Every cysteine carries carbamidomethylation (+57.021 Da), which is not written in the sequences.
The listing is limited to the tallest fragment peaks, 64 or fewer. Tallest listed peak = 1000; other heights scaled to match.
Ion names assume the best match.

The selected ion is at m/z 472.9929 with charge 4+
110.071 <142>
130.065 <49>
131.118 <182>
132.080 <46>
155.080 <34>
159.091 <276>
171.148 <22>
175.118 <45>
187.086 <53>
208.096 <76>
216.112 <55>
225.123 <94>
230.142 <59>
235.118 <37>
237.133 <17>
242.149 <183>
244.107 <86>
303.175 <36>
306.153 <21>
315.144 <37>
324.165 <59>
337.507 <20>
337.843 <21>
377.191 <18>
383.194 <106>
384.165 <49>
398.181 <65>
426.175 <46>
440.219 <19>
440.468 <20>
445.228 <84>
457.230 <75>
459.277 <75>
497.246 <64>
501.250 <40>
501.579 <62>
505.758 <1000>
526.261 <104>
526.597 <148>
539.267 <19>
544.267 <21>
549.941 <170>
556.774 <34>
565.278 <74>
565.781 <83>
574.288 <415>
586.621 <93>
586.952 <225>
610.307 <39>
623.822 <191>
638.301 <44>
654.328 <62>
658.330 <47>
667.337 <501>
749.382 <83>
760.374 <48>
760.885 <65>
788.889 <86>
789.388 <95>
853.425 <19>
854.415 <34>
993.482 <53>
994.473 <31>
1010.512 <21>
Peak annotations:
mz,ion
175.118,y1 +R
303.175,y2 +Q
459.277,y3 +R
230.142,y3 2+
457.230,y8 2+
1010.512,y9 +P
505.758,y9 2+
337.507,y9 3+
574.288,y10 2+ +H
383.194,y10 3+
623.822,y11 2+ +V
667.337,y12 2+ +S
445.228,y12 3+
760.374,y13 2+ +W
788.889,y14 2+ +G
526.261,y14 3+
549.941,y15 3+ +A
242.149,b2 +LQ
658.330,b13 2+
654.328,y5-NH3
993.482,y9-NH3
497.246,y9-NH3 2+
565.278,y10-H2O 2+
225.123,b2-NH3
155.080,PG internal
216.112,GW-CO internal
235.118,HP internal
237.133,VH internal
244.107,GW internal
306.153,SVH-H2O internal
315.144,AGW internal
324.165,SVH internal
110.071,imm(H)
159.091,imm(W)
337.843,y9 3+ M+1
526.597,y14 3+ M+1
565.781,y10-H2O 2+ M+1
789.388,y14 2+ M+1
Peptide: LQAGWSVHPGGQPDRQR
P(correct): 99%
Mods: none
Molecular formula: C81H125N29O24
Calculated monoisotopic mass: 1887.9452 Da
Mass error: -1.4 ppm
Matched intensity: 76%
From protein: Rabphilin-3A (RPH3A, Q9Y2J0)
Organism: Homo sapiens
Measured neutral mass: 1887.942 Da

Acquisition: Sampled organism(s): Homo sapiens. The data were collected using HCD fragmentation.